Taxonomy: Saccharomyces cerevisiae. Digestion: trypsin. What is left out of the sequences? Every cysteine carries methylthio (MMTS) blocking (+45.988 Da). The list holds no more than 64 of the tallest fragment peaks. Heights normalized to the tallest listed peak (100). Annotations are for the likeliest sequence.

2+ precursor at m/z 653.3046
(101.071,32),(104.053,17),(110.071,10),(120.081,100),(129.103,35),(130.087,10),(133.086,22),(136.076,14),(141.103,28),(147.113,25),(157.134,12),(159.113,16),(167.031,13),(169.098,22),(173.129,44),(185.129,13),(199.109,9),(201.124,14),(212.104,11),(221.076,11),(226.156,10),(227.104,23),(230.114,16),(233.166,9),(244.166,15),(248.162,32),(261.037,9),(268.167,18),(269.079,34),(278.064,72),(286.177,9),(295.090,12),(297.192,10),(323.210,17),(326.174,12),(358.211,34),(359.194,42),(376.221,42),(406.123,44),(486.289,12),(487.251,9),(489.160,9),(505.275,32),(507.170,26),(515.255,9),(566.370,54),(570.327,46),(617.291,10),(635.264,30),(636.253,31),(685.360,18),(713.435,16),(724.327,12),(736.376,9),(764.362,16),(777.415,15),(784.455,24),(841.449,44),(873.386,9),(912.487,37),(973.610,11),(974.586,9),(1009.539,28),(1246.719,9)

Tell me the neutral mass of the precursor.
It comes to 1304.595 Da, via (m/z − 1.00728) × 2.

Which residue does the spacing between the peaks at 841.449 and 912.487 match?
The spacing of 71.038 matches alanine (A), whose residue mass is 71.037.

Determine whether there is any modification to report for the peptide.
None to report.

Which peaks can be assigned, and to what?
- y_1 +K, 147.113
- y_5, 685.360
- y_7 +GV, 841.449
- y_8 +A, 912.487
- y_9 +P, 1009.539
- y_9++, 505.275
- y_1-H2O, 129.103
- y_1-NH3, 130.087
- y_3-NH3, 376.221
- a_2, 269.079
- F immonium, 120.081
- Y immonium, 136.076

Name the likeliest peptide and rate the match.
1. FCPAGVYEFVK 99%

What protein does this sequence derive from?
Probable electron transfer flavoprotein-ubiquinone oxidoreductase, mitochondrial (CIR2, Q08822), residues 573 to 583.

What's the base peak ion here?
The signal at m/z 120.081 corresponds to F immonium, namely the immonium ion of phenylalanine.